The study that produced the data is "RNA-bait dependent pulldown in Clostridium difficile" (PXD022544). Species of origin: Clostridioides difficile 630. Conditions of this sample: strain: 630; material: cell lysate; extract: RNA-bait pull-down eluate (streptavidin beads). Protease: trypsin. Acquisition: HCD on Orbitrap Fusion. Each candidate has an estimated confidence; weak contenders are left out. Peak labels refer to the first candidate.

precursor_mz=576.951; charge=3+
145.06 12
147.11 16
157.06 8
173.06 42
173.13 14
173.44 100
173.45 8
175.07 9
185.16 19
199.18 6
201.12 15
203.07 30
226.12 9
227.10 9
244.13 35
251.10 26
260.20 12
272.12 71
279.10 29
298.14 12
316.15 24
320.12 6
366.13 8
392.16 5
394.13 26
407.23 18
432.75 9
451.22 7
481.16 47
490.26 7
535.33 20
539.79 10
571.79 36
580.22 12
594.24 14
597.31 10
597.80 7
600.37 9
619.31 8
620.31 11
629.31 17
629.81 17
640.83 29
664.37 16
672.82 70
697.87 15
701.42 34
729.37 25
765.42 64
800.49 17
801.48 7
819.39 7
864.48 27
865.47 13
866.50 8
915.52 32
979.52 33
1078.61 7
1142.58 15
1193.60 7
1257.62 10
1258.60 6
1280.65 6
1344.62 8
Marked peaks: 145.06 -> a2, 147.11 -> y1, 173.06 -> b2, 173.13 -> int IS-CO, 175.07 -> int SD-CO, 201.12 -> int IS, 203.07 -> int SD, 244.13 -> a3, 251.10 -> int DY-CO, 260.20 -> y2, 272.12 -> b3, 279.10 -> int DY, 298.14 -> int ISD-H2O, 316.15 -> int ISD, 366.13 -> int SDY, 394.13 -> int DYD, 407.23 -> y3, 432.75 -> y7(2+), 481.16 -> int SDYD, 490.26 -> y8(2+), 535.33 -> y4, 539.79 -> y9-CH4SO(2+), 571.79 -> y9(2+), 597.31 -> y10-CH4SO(2+), 600.37 -> y5-CH4SO, 620.31 -> y10-H2O(2+), 629.31 -> y10(2+), 629.81 -> y10(2+) 13C, 640.83 -> y11-CH4SO(2+), 664.37 -> y5, 672.82 -> y11(2+), 701.42 -> y6-CH4SO, 729.37 -> y12(2+), 765.42 -> y6, 864.48 -> y7, 915.52 -> y8-CH4SO, 979.52 -> y8, 1142.58 -> y9, 1193.60 -> y10-CH4SO, 1257.62 -> y10, 1344.62 -> y11
Assignment: DGVISDYDVTEKM(ox)LK
Certainty: 99%
Modifications: oxidation on M13
Matched intensity: 76%
Bonds covered: 13 of 14
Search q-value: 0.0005
Source protein: Cell shape-determining protein MreB (mreB1, Q18CM0)
Protein's organism: Clostridioides difficile